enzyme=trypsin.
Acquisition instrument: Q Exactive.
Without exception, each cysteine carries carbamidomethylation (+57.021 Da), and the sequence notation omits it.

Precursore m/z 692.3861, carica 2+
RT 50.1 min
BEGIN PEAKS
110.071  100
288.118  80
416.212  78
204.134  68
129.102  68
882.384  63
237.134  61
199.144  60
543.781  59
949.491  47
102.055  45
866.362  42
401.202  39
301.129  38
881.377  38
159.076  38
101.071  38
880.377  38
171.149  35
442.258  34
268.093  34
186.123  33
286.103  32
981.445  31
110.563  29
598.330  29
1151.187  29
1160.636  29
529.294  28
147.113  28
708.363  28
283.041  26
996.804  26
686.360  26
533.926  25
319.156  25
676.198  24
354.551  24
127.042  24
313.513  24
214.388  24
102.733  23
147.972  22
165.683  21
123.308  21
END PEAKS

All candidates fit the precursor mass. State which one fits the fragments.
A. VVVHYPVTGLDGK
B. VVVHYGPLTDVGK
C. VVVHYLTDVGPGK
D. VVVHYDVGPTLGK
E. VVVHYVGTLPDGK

Choice E, VVVHYVGTLPDGK.

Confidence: almost certain, 99%
Peak annotations: 147.11: y1 | 204.13: y2 | 319.16: y3 | 416.21: y4 | 529.29: y5 | 949.49: y9 | 543.78: y10++ | 199.14: b2 | 598.33: b5 | 129.10: y1-H2O | 186.12: y2-H2O | 171.15: a2 | 110.07: imm(H)